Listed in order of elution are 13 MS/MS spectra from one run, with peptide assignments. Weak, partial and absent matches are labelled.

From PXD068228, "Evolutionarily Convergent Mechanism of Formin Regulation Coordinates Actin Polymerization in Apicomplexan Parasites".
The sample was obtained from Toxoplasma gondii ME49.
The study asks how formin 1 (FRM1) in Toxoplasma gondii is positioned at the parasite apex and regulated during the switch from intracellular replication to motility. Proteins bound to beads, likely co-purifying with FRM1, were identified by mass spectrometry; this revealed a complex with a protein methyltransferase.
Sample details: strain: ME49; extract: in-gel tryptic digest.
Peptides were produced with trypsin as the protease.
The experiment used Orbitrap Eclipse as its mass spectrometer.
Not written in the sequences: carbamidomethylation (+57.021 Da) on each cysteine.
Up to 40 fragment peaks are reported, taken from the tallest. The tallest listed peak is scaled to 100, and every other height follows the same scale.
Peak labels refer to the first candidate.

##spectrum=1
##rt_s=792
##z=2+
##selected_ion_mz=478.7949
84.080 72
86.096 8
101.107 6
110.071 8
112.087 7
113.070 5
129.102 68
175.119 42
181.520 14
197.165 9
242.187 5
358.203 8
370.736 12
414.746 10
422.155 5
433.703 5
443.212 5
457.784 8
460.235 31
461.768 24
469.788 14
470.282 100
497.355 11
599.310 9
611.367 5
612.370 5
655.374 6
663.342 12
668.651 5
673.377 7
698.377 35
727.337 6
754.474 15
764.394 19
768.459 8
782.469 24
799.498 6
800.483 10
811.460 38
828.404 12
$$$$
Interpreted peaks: y1 (175.119), y4 (460.235), y6^2+ (358.203), y7^2+ (414.746), b2 (242.187), b4 (497.355), b7 (782.469), y5-17 (599.310), y6-17 (698.377), y7-17 (811.460), a1 (101.107), a7 (754.474), precursor-18^2+ (469.788), precursor-17^2+ (470.282), immonium K-17 (84.080), immonium L/I (86.096), immonium R-17 (112.087)
Candidate sequences:
1. KLVRPGMR: 0.95
Formula: C41H77N15O9S | Organism: Toxoplasma gondii

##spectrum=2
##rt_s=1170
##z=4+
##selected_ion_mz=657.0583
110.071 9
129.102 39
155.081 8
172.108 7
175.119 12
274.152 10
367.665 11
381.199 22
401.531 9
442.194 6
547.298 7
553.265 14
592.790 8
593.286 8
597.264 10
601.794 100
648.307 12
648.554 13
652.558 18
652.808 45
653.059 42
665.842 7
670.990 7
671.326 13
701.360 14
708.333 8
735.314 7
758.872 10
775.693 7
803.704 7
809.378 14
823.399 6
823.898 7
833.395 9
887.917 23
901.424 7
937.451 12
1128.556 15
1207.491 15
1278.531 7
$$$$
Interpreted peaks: y1 (175.119), y4 (547.298), y4^2+ (274.152), y6^2+ (381.199), y10^2+ (553.265), y11^2+ (601.794), y11^3+ (401.531), y12^2+ (665.842), y13^2+ (701.360), y14^2+ (758.872), y15^2+ (823.399), y16^2+ (887.917), y17^2+ (937.451), y18^3+ (670.990), y21^3+ (775.693), y22^3+ (809.378), y11-18^2+ (592.790), y11-17^2+ (593.286), b6-18 (597.264), b7-17 (735.314), b7-18^2+ (367.665), b8-18 (833.395), b11-17 (1207.491), b12-17 (1278.531), a2 (172.108), precursor-18^4+ (652.558), precursor-17^4+ (652.808), internal-PSAAD (442.194), immonium H (110.071), precursor-17^4+ isotope (653.059), y18^3+ isotope (671.326), y15^2+ isotope (823.898)
Candidate sequences:
1. QATGEQHVEEDAKPSAADVDESRR: 0.99
Formula: C105H169N35O44 | Organism: Toxoplasma gondii

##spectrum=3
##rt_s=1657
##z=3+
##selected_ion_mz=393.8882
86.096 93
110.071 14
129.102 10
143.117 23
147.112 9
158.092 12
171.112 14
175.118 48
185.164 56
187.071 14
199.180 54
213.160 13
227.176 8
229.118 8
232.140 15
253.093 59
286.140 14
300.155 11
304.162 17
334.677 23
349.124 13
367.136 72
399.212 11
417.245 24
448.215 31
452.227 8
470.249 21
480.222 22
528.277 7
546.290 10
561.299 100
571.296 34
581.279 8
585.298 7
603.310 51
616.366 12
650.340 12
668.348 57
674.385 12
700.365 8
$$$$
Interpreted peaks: y1 (175.118), y3 (399.212), y4 (470.249), y5 (571.296), y6 (668.348), y6^2+ (334.677), b2 (213.160), y1-17 (158.092), y6-18 (650.340), a2 (185.164), internal-VEG (286.140), internal-EGL (300.155), immonium L/I (86.096), immonium H (110.071)
Candidate sequences:
1. LVEGLPTASHR: 0.99
Formula: C51H86N16O16 | Organism: Toxoplasma gondii

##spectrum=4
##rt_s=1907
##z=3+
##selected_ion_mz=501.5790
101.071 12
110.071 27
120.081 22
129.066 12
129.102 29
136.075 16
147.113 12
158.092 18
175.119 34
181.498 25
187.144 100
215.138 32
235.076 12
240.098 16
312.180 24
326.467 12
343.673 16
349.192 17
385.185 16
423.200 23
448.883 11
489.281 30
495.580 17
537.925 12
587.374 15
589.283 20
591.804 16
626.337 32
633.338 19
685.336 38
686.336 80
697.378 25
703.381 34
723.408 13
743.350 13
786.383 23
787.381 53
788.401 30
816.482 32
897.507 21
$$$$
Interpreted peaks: y1 (175.119), y4 (489.281), y5 (626.337), y6 (697.378), y6^2+ (349.192), y8 (897.507), y1-17 (158.092), b2-17 (240.098), a1 (101.071), precursor-18^3+ (495.580), immonium H (110.071)
Candidate sequences:
1. QQMAM(ox)SLAHSLNR: 0.55
2. QQM(ox)AMSLAHSLNR: 0.35
Organism: Toxoplasma gondii

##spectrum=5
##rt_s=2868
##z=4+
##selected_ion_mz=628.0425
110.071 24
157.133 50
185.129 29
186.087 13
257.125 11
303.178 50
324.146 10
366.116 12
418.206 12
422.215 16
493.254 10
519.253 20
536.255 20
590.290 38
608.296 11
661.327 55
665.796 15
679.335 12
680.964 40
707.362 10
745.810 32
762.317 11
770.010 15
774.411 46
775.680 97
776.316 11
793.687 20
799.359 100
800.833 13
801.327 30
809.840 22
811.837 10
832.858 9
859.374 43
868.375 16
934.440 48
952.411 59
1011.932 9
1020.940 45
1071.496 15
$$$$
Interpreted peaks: y3 (303.178), y4 (418.206), y5 (519.253), y6 (590.290), y7 (661.327), y8 (774.411), y9 (934.440), y10 (1071.496), y10^2+ (536.255), y13^2+ (665.796), y14^2+ (745.810), y15^2+ (809.840), y16^2+ (859.374), y17^2+ (952.411), y18^2+ (1020.940), y18^3+ (680.964), y21^3+ (775.680), y22^3+ (799.359), b2 (185.129), b15^2+ (868.375), y15-18^2+ (800.833), y15-17^2+ (801.327), y18-18^2+ (1011.932), a2 (157.133), internal-GQ (186.087), internal-AGQ (257.125), internal-HW (324.146), internal-GQVH (422.215), immonium H (110.071)
Candidate sequences:
1. LAGQVHWVQCGSDHCLAATDAGR: 0.99
Formula: C104H161N35O34S2 | Organism: Toxoplasma gondii

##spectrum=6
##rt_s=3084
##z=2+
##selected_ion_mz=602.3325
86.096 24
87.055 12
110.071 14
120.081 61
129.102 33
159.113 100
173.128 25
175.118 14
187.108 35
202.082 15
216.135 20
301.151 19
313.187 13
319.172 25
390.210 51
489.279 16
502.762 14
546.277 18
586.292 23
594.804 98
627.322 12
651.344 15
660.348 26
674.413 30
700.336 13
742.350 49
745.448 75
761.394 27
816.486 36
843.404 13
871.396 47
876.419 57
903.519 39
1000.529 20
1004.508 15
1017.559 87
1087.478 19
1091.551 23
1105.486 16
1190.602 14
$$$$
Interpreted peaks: y6 (674.413), y7 (745.448), y8 (816.486), y9 (903.519), y10 (1017.559), b2 (187.108), b3 (301.151), y1-18 (129.102), y10-17 (1000.529), a2 (159.113), immonium L/I (86.096), immonium N (87.055)
Candidate sequences:
1. SVNSAAATLLEK: 0.90
Formula: C51H90N14O19 | Organism: Toxoplasma gondii
Probably mixed in: GREGLNDEFSLPSKDTGNVASGR/4 at m/z 602.30, with y1 (175.118), y3 (319.172), y4 (390.210), y5 (489.279), b6 (627.322), y7 (660.348), b7 (742.350), y8 (761.394), b8 (871.396), y9 (876.419), y10 (1004.508), y11 (1091.551)

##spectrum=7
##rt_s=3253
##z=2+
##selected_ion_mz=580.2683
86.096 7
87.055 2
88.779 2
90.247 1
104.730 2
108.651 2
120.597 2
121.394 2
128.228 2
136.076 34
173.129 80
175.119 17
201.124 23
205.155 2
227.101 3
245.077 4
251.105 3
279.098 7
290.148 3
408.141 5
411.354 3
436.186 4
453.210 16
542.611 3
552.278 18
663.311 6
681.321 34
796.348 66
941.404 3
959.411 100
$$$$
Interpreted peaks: y1 (175.119), y2 (290.148), y3 (453.210), y4 (552.278), y5 (681.321), y6 (796.348), y7 (959.411), b2 (201.124), y3-17 (436.186), y5-18 (663.311), y7-18 (941.404), a2 (173.129), internal-DE (245.077), internal-YD-28 (251.105), internal-YD (279.098), internal-YDE (408.141), immonium L/I (86.096), immonium Y (136.076)
Candidate sequences:
1. SLYDEVYDR: 0.99
Formula: C51H74N12O19 | Organism: Toxoplasma gondii

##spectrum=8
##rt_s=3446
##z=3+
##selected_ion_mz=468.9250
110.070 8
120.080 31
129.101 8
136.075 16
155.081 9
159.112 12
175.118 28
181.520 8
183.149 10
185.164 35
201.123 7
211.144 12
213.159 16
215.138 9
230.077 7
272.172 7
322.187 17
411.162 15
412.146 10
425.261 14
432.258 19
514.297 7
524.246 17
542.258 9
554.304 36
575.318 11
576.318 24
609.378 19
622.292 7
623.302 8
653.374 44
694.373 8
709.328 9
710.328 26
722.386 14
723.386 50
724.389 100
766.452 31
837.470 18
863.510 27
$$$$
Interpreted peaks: y1 (175.118), y3 (425.261), y4 (554.304), y5 (653.374), y6 (766.452), y7 (863.510), y7^2+ (432.258), b5 (542.258), b4-18 (411.162), b4-17 (412.146), b5-18 (524.246), immonium H (110.070)
Candidate sequences:
1. QANDLPLVELHR: 0.99
Formula: C61H101N19O19 | Organism: Toxoplasma gondii

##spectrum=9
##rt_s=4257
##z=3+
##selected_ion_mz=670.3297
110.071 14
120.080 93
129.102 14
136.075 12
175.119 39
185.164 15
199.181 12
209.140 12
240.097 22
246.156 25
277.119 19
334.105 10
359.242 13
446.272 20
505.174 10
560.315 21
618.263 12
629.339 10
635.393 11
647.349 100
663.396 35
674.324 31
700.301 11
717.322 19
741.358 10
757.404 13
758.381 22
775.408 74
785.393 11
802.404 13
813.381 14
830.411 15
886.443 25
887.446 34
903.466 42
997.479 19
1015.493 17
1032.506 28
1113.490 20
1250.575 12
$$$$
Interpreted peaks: y1 (175.119), y2 (246.156), y3 (359.242), y4 (446.272), y5 (560.315), y6 (647.349), y7 (775.408), y8 (903.466), y9 (1032.506), b7 (717.322), b8 (830.411), y6-18 (629.339), y7-18 (757.404), y7-17 (758.381), y8-17 (886.443), y9-17 (1015.493), b7-17 (700.301), b8-17 (813.381), a2 (185.164), internal-FE (277.119), internal-DM(ox)A (334.105), immonium F (120.080)
Candidate sequences:
1. VLDM(ox)ANGLFEQQSNSLAR: 0.99
Formula: C84H137N25O30S | Organism: Toxoplasma gondii

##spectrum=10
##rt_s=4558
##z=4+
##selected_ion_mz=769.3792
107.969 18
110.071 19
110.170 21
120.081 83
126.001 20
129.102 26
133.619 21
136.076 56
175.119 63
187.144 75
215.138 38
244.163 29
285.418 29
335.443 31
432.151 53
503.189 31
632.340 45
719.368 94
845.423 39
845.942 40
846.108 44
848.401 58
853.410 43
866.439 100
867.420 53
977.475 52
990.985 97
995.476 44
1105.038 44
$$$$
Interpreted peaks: y1 (175.119), y5 (632.340), y6 (719.368), y7 (866.439), y8 (995.476), b2 (215.138), b16^2+ (853.410), b19^2+ (990.985), b21^2+ (1105.038), y8-18 (977.475), a2 (187.144), immonium H (110.071), immonium F (120.081)
Candidate sequences:
1. TIAPTTHEATFQHGVNFGAVEFSSEIQR: 0.90
Formula: C136H204N38O44 | Organism: Toxoplasma gondii

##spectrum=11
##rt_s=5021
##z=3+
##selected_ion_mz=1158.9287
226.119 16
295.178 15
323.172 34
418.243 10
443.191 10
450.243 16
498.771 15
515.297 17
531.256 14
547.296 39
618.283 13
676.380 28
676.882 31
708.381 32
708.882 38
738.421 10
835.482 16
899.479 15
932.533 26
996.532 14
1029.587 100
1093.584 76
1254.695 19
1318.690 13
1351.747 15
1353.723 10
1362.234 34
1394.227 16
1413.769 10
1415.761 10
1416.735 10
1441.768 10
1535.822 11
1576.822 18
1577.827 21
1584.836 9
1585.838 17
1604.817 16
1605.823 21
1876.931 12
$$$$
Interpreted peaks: y9 (899.479), y9^2+ (450.243), y10 (996.532), y10^2+ (498.771), y11 (1093.584), y11^2+ (547.296), y14 (1318.690), y15 (1415.761), y15^2+ (708.381), b4 (443.191), b13 (1441.768), b14 (1604.817), y9-64 (835.482), y9-64^2+ (418.243), y10-64 (932.533), y11-64 (1029.587), y11-64^2+ (515.297), y14-64 (1254.695), y15-64 (1351.747), y15-64^2+ (676.380), a13 (1413.769), a14 (1576.822), internal-PGA (226.119), internal-PPGA (323.172), y15-64^2+ isotope (676.882), y15^2+ isotope (708.882), a14 isotope (1577.827), b14 isotope (1605.823)
Candidate sequences:
1. NAQEFVPGRPFVVYPSSPSPPGAPPPPM(ox)AGALAR: 0.60
2. something else: 0.40

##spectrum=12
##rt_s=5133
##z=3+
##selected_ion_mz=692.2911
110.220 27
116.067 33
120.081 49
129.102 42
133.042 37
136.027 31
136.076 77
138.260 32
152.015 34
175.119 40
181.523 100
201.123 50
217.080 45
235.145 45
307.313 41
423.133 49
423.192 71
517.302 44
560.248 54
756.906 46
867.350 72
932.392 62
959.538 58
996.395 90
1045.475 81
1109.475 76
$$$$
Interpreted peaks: y3 (423.192), y4 (560.248), y6 (867.350), y7 (996.395), y8 (1109.475), b2 (217.080), y1-18 (129.102), y7-64 (932.392), y8-64 (1045.475), internal-CDF (423.133), immonium F (120.081), immonium C(cam) (133.042)
Candidate sequences:
1. ESICDFDVLECFHM(ox)EK: 0.90
Formula: C88H131N21O31S3 | Organism: Toxoplasma gondii

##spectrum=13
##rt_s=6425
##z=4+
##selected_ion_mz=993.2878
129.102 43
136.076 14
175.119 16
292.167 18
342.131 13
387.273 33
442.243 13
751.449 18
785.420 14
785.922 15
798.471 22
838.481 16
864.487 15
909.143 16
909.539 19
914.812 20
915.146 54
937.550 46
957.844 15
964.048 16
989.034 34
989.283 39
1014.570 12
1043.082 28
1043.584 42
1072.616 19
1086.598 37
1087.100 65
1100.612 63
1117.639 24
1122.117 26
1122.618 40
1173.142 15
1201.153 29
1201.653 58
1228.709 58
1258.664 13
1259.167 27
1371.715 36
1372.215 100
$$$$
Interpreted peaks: y1 (175.119), y3 (387.273), y14^2+ (798.471), y17^2+ (964.048), y18^2+ (1014.570), y19^2+ (1043.082), y20^2+ (1086.598), y21^2+ (1122.117), y23^2+ (1201.153), y24^2+ (1258.664), y26^2+ (1371.715), y26^3+ (914.812), b4 (442.243), b7 (751.449), b8 (838.481), b9 (937.550), b10 (1100.612), b11 (1228.709), b14^2+ (785.420), a10 (1072.616), precursor-17^4+ (989.034), internal-YK (292.167), internal-PED (342.131), immonium Y (136.076), b14^2+ isotope (785.922), y26^3+ isotope (915.146), precursor-17^4+ isotope (989.283), y19^2+ isotope (1043.584), y20^2+ isotope (1087.100), y21^2+ isotope (1122.618), y23^2+ isotope (1201.653), y24^2+ isotope (1259.167), y26^2+ isotope (1372.215)
Candidate sequences:
1. (ac)-ATARPLVSVYKPEDGTASGTSLMPSVFLSPLRPDLVR: 0.90
Formula: C177H289N47O54S | Organism: Toxoplasma gondii